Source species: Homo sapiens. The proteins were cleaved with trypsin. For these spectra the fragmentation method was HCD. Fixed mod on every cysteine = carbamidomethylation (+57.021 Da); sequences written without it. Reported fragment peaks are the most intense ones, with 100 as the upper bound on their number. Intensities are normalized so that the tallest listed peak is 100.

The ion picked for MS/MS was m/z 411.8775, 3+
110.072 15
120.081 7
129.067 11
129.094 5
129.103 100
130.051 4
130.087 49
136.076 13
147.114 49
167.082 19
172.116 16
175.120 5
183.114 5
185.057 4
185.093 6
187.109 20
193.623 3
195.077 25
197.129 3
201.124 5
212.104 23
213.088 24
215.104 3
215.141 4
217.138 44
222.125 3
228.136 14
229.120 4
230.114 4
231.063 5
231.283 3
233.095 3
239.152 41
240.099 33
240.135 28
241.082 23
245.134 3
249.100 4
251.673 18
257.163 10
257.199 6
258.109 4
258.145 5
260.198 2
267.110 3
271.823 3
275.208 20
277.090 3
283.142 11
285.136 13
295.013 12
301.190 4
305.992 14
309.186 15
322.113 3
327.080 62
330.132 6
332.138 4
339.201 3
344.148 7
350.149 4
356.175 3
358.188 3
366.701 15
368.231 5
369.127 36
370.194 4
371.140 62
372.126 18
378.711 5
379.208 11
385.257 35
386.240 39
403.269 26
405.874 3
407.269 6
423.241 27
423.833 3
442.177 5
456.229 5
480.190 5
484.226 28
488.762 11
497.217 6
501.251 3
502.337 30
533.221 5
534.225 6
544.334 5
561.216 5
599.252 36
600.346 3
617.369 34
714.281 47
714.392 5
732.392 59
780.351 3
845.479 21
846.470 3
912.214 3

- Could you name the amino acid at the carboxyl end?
  K, that is, lysine.

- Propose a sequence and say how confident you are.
  QEMLDDVQKK
Confidence in the match: 99%

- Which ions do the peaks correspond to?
  y(1)-H2O: 129.103
b(3)-H2O: 371.140
y(6): 732.392
y(1)-NH3: 130.087
y(1): 147.114
b(6)-H2O: 714.281
int. ML-CO: 217.138
y(3)-NH3: 386.240
b(5)-H2O: 599.252
y(3)-H2O: 385.257
y(5): 617.369
b(2)-H2O: 240.099
y(4): 502.337
b(4)-H2O: 484.226
y(7)++: 423.241
y(3): 403.269
b(2)-NH3: 241.082
y(7): 845.479
y(2): 275.208
int. DV-CO: 187.109
b(3)-NH3: 372.126
y(4)++: 251.673
y(6)++: 366.701
y(5)++: 309.186
int. VQ: 228.136
y(8)++: 488.762
int. QK: 257.163
int. LDD: 344.148
y(2)-H2O: 257.199
int. DDV: 330.132
int. DD: 231.063
int. LD-CO: 201.124
int. LD: 229.120
a(2): 230.114
b(2): 258.109
p-H2O+++: 405.874
int. ML: 245.134
int. DV: 215.104
y(3)-NH3++: 193.623
y(6)-NH3++: 358.188

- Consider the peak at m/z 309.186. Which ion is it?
  The ion at m/z 309.186 is y(5)++, corresponding to the last 5 residues (DVQKK), charge 2+.

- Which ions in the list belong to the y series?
  y1, y2, y3, y4, y5, y6, y7 and y8.

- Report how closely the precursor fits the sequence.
  The deviation from the calculated m/z of 411.8763 is +2.9 ppm.

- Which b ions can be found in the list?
  b2.